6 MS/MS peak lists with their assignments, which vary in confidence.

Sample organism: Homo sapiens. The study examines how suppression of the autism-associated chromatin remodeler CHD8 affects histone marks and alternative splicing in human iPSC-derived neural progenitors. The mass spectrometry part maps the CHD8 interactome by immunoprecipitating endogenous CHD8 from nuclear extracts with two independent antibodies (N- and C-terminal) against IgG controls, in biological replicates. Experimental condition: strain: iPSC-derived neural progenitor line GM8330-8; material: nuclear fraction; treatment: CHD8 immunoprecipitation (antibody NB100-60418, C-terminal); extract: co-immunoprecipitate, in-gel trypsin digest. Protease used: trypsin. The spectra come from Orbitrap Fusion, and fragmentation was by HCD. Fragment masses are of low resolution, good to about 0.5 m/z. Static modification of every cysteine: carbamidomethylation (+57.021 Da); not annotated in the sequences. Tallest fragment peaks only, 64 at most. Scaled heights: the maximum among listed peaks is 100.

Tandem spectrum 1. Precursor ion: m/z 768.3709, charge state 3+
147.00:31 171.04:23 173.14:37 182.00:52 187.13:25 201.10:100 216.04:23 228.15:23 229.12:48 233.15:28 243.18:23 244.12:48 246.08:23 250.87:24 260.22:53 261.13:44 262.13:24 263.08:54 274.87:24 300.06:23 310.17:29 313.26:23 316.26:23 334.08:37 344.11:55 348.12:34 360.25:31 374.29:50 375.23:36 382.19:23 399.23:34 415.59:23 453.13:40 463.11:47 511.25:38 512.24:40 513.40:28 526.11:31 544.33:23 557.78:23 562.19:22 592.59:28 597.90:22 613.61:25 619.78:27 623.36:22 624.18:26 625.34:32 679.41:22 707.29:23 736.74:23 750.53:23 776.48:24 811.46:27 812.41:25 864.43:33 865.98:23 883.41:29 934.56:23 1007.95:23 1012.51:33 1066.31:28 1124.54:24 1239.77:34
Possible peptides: {"VEDM[Oxidation]AELTCLNEASVLHN[Deamidated]LK": "probable"}
Ions assigned:
147.00 31 y1
171.04 23 unassigned
173.14 37 unassigned
182.00 52 unassigned
187.13 25 unassigned
201.10 100 a2
216.04 23 unassigned
228.15 23 unassigned
229.12 48 b2
233.15 28 unassigned
243.18 23 y2-NH3
244.12 48 unassigned
246.08 23 b4²⁺
250.87 24 unassigned
260.22 53 y2
261.13 44 unassigned
262.13 24 unassigned
263.08 54 unassigned
274.87 24 unassigned
300.06 23 unassigned
310.17 29 unassigned
313.26 23 y5²⁺
316.26 23 unassigned
334.08 37 unassigned
344.11 55 b3
348.12 34 unassigned
360.25 31 unassigned
374.29 50 unassigned
375.23 36 y3
382.19 23 unassigned
399.23 34 unassigned
415.59 23 unassigned
453.13 40 unassigned
463.11 47 unassigned
511.25 38 unassigned
512.24 40 y4
513.40 28 unassigned
526.11 31 unassigned
544.33 23 unassigned
557.78 23 unassigned
562.19 22 b5
592.59 28 unassigned
597.90 22 unassigned
613.61 25 unassigned
619.78 27 y11²⁺
623.36 22 unassigned
624.18 26 unassigned
625.34 32 y5
679.41 22 unassigned
707.29 23 y6-NH3
736.74 23 unassigned
750.53 23 y13²⁺
776.48 24 unassigned
811.46 27 y7
812.41 25 unassigned
864.43 33 unassigned
865.98 23 unassigned
883.41 29 unassigned
934.56 23 unassigned
1007.95 23 unassigned
1012.51 33 unassigned
1066.31 28 unassigned
1124.54 24 unassigned
1239.77 34 unassigned

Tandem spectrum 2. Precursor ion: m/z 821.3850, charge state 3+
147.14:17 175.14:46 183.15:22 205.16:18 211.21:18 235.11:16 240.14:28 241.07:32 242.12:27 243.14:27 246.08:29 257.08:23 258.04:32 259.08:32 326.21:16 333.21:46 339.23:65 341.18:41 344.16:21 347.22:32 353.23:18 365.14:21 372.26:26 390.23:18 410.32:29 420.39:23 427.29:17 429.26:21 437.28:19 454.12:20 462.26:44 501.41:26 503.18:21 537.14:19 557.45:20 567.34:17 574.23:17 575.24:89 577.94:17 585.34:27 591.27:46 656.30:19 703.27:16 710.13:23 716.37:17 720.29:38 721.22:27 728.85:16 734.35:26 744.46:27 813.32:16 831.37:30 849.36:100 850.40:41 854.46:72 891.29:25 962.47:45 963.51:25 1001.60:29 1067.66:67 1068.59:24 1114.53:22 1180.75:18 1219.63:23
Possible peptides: {"KMQ[Deamidated]QNIQELEEQLEEEESAR": "possible", "KMQQ[Deamidated]NIQELEEQLEEEESAR": "unlikely", "KMQQN[Deamidated]IQELEEQLEEEESAR": "unlikely", "KMQQNIQ[Deamidated]ELEEQLEEEESAR": "unlikely"}
The doubt is over which residue is modified.
Ions assigned (best match):
147.14 17 unassigned
175.14 46 y1
183.15 22 unassigned
205.16 18 unassigned
211.21 18 unassigned
235.11 16 unassigned
240.14 28 unassigned
241.07 32 unassigned
242.12 27 unassigned
243.14 27 b2-NH3
246.08 29 y2
257.08 23 unassigned
258.04 32 unassigned
259.08 32 b4²⁺
326.21 16 unassigned
333.21 46 y3
339.23 65 unassigned
341.18 41 unassigned
344.16 21 unassigned
347.22 32 unassigned
353.23 18 unassigned
365.14 21 unassigned
372.26 26 unassigned
390.23 18 unassigned
410.32 29 unassigned
420.39 23 unassigned
427.29 17 unassigned
429.26 21 unassigned
437.28 19 unassigned
454.12 20 unassigned
462.26 44 y4
501.41 26 b8²⁺
503.18 21 unassigned
537.14 19 unassigned
557.45 20 unassigned
567.34 17 unassigned
574.23 17 y5-NH3
575.24 89 unassigned
577.94 17 unassigned
585.34 27 unassigned
591.27 46 y5
656.30 19 unassigned
703.27 16 y6-NH3
710.13 23 unassigned
716.37 17 a6
720.29 38 y6
721.22 27 unassigned
728.85 16 unassigned
734.35 26 unassigned
744.46 27 b6
813.32 16 unassigned
831.37 30 y7-H2O
849.36 100 y7
850.40 41 y7+i
854.46 72 b7-H2O
891.29 25 unassigned
962.47 45 y8
963.51 25 y8+i
1001.60 29 unassigned
1067.66 67 unassigned
1068.59 24 unassigned
1114.53 22 b9
1180.75 18 unassigned
1219.63 23 y10

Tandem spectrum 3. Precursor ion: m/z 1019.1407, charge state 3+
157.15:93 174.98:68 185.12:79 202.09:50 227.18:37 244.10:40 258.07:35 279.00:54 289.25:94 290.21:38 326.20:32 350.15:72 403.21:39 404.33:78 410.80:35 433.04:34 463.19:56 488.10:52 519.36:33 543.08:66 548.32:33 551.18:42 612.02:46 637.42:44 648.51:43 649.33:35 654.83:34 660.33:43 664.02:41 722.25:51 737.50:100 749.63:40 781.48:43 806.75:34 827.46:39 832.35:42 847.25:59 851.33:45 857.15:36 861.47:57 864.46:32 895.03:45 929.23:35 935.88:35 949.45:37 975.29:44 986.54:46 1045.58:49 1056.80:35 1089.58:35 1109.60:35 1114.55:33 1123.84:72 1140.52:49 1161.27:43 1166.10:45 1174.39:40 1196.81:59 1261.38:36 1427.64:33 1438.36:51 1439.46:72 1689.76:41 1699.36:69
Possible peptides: {"ALYDAELSQM[Oxidation]QTHISDTSVVLSMDN[Deamidated]NR": "likely", "ALYDAELSQM[Oxidation]QTHISDTSVVLSMDNN[Deamidated]R": "unlikely"}
The doubt is over which residue is modified.
Ions assigned (best match):
157.15 93 a2 or y1-H2O
174.98 68 y1
185.12 79 b2
202.09 50 unassigned
227.18 37 unassigned
244.10 40 unassigned
258.07 35 unassigned
279.00 54 unassigned
289.25 94 y2
290.21 38 unassigned
326.20 32 unassigned
350.15 72 unassigned
403.21 39 unassigned
404.33 78 y3
410.80 35 unassigned
433.04 34 unassigned
463.19 56 b4
488.10 52 unassigned
519.36 33 y4
543.08 66 unassigned
548.32 33 unassigned
551.18 42 unassigned
612.02 46 unassigned
637.42 44 unassigned
648.51 43 unassigned
649.33 35 unassigned
654.83 34 unassigned
660.33 43 unassigned
664.02 41 unassigned
722.25 51 unassigned
737.50 100 y6
749.63 40 unassigned
781.48 43 unassigned
806.75 34 unassigned
827.46 39 unassigned
832.35 42 unassigned
847.25 59 unassigned
851.33 45 unassigned
857.15 36 unassigned
861.47 57 unassigned
864.46 32 unassigned
895.03 45 unassigned
929.23 35 unassigned
935.88 35 unassigned
949.45 37 y8
975.29 44 unassigned
986.54 46 unassigned
1045.58 49 unassigned
1056.80 35 unassigned
1089.58 35 unassigned
1109.60 35 unassigned
1114.55 33 unassigned
1123.84 72 unassigned
1140.52 49 y20²⁺
1161.27 43 unassigned
1166.10 45 unassigned
1174.39 40 unassigned
1196.81 59 unassigned
1261.38 36 y22²⁺
1427.64 33 unassigned
1438.36 51 unassigned
1439.46 72 unassigned
1689.76 41 unassigned
1699.36 69 unassigned

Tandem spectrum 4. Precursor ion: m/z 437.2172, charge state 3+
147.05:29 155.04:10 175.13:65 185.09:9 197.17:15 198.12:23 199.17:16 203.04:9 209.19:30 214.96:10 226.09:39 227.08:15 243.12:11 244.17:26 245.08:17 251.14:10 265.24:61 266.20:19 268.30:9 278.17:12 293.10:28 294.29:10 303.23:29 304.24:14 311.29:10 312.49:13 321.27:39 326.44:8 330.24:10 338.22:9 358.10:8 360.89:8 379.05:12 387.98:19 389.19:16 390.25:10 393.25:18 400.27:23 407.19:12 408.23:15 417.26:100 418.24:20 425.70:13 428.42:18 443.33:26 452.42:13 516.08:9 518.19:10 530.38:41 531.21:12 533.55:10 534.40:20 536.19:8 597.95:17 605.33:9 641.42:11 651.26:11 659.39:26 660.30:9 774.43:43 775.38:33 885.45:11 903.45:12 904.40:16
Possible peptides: {"N[Deamidated]KYEDEINKR": "probable"}
Ions assigned:
147.05 29 unassigned
155.04 10 unassigned
175.13 65 y1
185.09 9 unassigned
197.17 15 unassigned
198.12 23 unassigned
199.17 16 unassigned
203.04 9 unassigned
209.19 30 y3²⁺
214.96 10 unassigned
226.09 39 b2-H2O
227.08 15 unassigned
243.12 11 unassigned
244.17 26 b2
245.08 17 unassigned
251.14 10 unassigned
265.24 61 unassigned
266.20 19 unassigned
268.30 9 unassigned
278.17 12 unassigned
293.10 28 unassigned
294.29 10 unassigned
303.23 29 y2
304.24 14 unassigned
311.29 10 unassigned
312.49 13 unassigned
321.27 39 y5-H2O²⁺
326.44 8 b5²⁺
330.24 10 y5²⁺
338.22 9 unassigned
358.10 8 unassigned
360.89 8 unassigned
379.05 12 unassigned
387.98 19 y6²⁺
389.19 16 unassigned
390.25 10 unassigned
393.25 18 unassigned
400.27 23 y3-NH3
407.19 12 b3
408.23 15 unassigned
417.26 100 y3
418.24 20 y3+i
425.70 13 unassigned
428.42 18 unassigned
443.33 26 unassigned
452.42 13 y7²⁺
516.08 9 unassigned
518.19 10 b4-H2O
530.38 41 y4
531.21 12 y4+i
533.55 10 unassigned
534.40 20 unassigned
536.19 8 b4
597.95 17 y9²⁺
605.33 9 unassigned
641.42 11 unassigned
651.26 11 b5
659.39 26 y5
660.30 9 y5+i
774.43 43 y6
775.38 33 unassigned
885.45 11 unassigned
903.45 12 y7
904.40 16 unassigned

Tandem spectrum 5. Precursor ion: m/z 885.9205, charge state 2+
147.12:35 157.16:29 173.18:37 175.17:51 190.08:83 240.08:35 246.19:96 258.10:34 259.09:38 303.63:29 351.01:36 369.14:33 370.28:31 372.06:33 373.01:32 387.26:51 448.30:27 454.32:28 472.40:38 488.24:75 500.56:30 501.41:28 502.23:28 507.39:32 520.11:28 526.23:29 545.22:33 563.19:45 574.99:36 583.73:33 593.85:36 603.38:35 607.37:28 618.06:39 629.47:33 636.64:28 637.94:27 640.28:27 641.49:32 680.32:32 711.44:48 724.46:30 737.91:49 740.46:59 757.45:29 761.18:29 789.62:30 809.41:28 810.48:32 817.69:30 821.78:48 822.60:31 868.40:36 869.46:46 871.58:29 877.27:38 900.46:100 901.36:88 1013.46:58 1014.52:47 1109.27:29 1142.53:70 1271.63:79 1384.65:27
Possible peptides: {"KQ[Deamidated]ELEEICHDLEAR": "probable"}
Ions assigned:
147.12 35 unassigned
157.16 29 y1-H2O
173.18 37 unassigned
175.17 51 y1
190.08 83 unassigned
240.08 35 unassigned
246.19 96 y2
258.10 34 b2
259.09 38 unassigned
303.63 29 unassigned
351.01 36 unassigned
369.14 33 unassigned
370.28 31 unassigned
372.06 33 unassigned
373.01 32 unassigned
387.26 51 b3
448.30 27 unassigned
454.32 28 unassigned
472.40 38 unassigned
488.24 75 y4
500.56 30 unassigned
501.41 28 unassigned
502.23 28 unassigned
507.39 32 y8²⁺
520.11 28 unassigned
526.23 29 unassigned
545.22 33 unassigned
563.19 45 unassigned
574.99 36 unassigned
583.73 33 unassigned
593.85 36 unassigned
603.38 35 y5
607.37 28 unassigned
618.06 39 unassigned
629.47 33 b5
636.64 28 y10²⁺
637.94 27 unassigned
640.28 27 unassigned
641.49 32 unassigned
680.32 32 unassigned
711.44 48 unassigned
724.46 30 unassigned
737.91 49 unassigned
740.46 59 y6
757.45 29 y12²⁺
761.18 29 unassigned
789.62 30 unassigned
809.41 28 unassigned
810.48 32 unassigned
817.69 30 unassigned
821.78 48 unassigned
822.60 31 unassigned
868.40 36 unassigned
869.46 46 unassigned
871.58 29 b7
877.27 38 precursor-H2O²⁺
900.46 100 y7
901.36 88 unassigned
1013.46 58 y8
1014.52 47 y8+i
1109.27 29 unassigned
1142.53 70 y9
1271.63 79 y10
1384.65 27 y11

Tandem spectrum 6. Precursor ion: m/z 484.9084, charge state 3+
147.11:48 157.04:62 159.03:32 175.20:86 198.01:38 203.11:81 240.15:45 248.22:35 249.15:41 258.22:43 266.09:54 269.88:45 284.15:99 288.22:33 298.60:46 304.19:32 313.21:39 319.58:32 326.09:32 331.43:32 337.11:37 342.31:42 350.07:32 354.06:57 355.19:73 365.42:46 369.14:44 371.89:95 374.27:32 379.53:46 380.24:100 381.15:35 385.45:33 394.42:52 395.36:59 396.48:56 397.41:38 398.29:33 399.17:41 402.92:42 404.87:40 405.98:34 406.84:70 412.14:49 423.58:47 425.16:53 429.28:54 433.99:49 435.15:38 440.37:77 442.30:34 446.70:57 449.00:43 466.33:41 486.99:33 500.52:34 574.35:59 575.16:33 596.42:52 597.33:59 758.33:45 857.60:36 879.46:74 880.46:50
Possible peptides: {"SNEKN[Deamidated]PGELAQHK": "possible", "SN[Deamidated]EKNPGELAQHK": "possible"}
The doubt is over which residue is modified.
Ions assigned (best match):
147.11 48 y1
157.04 62 unassigned
159.03 32 unassigned
175.20 86 unassigned
198.01 38 unassigned
203.11 81 unassigned
240.15 45 unassigned
248.22 35 unassigned
249.15 41 unassigned
258.22 43 unassigned
266.09 54 unassigned
269.88 45 unassigned
284.15 99 y2
288.22 33 unassigned
298.60 46 unassigned
304.19 32 unassigned
313.21 39 unassigned
319.58 32 unassigned
326.09 32 unassigned
331.43 32 unassigned
337.11 37 unassigned
342.31 42 unassigned
350.07 32 unassigned
354.06 57 unassigned
355.19 73 unassigned
365.42 46 unassigned
369.14 44 unassigned
371.89 95 unassigned
374.27 32 unassigned
379.53 46 unassigned
380.24 100 unassigned
381.15 35 unassigned
385.45 33 unassigned
394.42 52 unassigned
395.36 59 unassigned
396.48 56 unassigned
397.41 38 unassigned
398.29 33 unassigned
399.17 41 unassigned
402.92 42 unassigned
404.87 40 unassigned
405.98 34 unassigned
406.84 70 unassigned
412.14 49 y3
423.58 47 unassigned
425.16 53 unassigned
429.28 54 b8²⁺
433.99 49 unassigned
435.15 38 unassigned
440.37 77 y8²⁺
442.30 34 unassigned
446.70 57 unassigned
449.00 43 unassigned
466.33 41 unassigned
486.99 33 unassigned
500.52 34 unassigned
574.35 59 unassigned
575.16 33 unassigned
596.42 52 y5
597.33 59 unassigned
758.33 45 unassigned
857.60 36 unassigned
879.46 74 y8
880.46 50 y8+i